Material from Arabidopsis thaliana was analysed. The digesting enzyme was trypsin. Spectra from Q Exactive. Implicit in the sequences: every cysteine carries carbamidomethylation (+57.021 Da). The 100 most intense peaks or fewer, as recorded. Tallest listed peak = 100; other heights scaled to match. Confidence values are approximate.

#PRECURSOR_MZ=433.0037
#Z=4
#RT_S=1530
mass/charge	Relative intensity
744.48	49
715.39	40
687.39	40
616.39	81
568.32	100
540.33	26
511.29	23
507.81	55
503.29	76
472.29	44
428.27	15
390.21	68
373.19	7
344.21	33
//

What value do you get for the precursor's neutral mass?
Neutral mass = 4 × (m/z − 1.00728) = 1727.986 Da.

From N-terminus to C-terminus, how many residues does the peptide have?
Number of residues: 17.

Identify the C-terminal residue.
It is arginine (R).

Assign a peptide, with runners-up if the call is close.
1. SRLPGGFAAQKIIGTGR, probability 0.99

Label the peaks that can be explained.
  373.19 y4-NH3
  390.21 y4
  428.27 y8-NH3 2+
  472.29 y9 2+
  503.29 y5
  507.81 y10 2+
  511.29 b5
  540.33 a6
  568.32 b6
  616.39 y6
  687.39 a7
  715.39 b7
  744.48 y7

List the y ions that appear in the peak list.
y4, y5, y6, y7, y9 and y10.

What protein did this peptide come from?
Small ribosomal subunit protein uS9c (RPS9, Q9XJ27), residues 72 to 88 (not unique: other genes encoding it, 2).

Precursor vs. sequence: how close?
Calculation gives m/z 433.0021, hence an error of +3.6 ppm.

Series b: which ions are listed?
b5, b6 and b7.